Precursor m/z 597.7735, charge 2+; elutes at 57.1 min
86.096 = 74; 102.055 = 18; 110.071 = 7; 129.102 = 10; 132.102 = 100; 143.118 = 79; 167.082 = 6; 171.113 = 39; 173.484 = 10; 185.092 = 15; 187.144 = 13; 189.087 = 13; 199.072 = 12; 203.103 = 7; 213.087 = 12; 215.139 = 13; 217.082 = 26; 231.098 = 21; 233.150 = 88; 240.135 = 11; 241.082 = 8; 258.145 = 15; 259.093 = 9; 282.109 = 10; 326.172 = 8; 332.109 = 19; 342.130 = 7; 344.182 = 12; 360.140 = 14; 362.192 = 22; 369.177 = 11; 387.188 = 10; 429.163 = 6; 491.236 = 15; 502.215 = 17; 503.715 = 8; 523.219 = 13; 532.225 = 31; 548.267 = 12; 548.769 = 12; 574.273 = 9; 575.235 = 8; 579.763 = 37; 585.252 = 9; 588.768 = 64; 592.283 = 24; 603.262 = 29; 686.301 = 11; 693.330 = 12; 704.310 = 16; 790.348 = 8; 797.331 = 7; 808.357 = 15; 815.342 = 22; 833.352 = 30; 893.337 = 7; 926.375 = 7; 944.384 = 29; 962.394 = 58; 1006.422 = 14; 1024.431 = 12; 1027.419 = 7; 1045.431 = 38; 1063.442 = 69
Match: GLSEDTTEETL - secure, 99%
Mods: none
Elemental formula: C48H79N11O24
Calculated mass: 1193.5299 Da
Precursor error: +2.1 ppm
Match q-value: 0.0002
Protein: Nucleolin (NCL, P19338)
Species: Homo sapiens
Precursor neutral mass: 1193.532 Da
Residues whose order the peaks leave open: G1-L2
Explained peaks: 86.096 (imm. L/I); 102.055 (imm. E); 132.102 (y1); 143.118 (a2); 171.113 (b2); 185.092 (TT-H2O internal); 189.087 (SE-CO internal); 199.072 (SE-H2O internal); 203.103 (TT internal); 213.087 (TE-H2O internal); 215.139 (y2-H2O); 217.082 (SE internal); 231.098 (TE internal); 233.150 (y2); 240.135 (b3-H2O); 241.082 (EE-H2O internal); 258.145 (b3); 259.093 (EE internal); 332.109 (SED internal); 342.130 (TEE-H2O internal); 344.182 (y3-H2O); 360.140 (TEE internal); 362.192 (y3); 369.177 (b4-H2O); 387.188 (b4); 491.236 (y4); 502.215 (b5); 574.273 (y5-H2O); 585.252 (b6-H2O); 588.768 (p-H2O^2+); 592.283 (y5); 603.262 (b6); 686.301 (b7-H2O); 693.330 (y6); 704.310 (b7); 790.348 (y7-H2O); 808.357 (y7); 815.342 (b8-H2O); 833.352 (b8); 944.384 (b9-H2O); 962.394 (b9); 1006.422 (y9-H2O); 1024.431 (y9); 1045.431 (b10-H2O); 1063.442 (b10)

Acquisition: The specimen is from Homo sapiens. Conditions of this sample: run type: fraction series; strain: SK-N-MC expressing HLA-A*02:01; material: cells; health: Ewing sarcoma; treatment: interferon gamma; dose: 100 IU/mL; time: 24 h; extract: HLA class I peptides (bb7.2 immunoprecipitation); fraction: 4. Enzyme field: none; sample not digested. MS2 spectra: HCD, acquired on Orbitrap Fusion.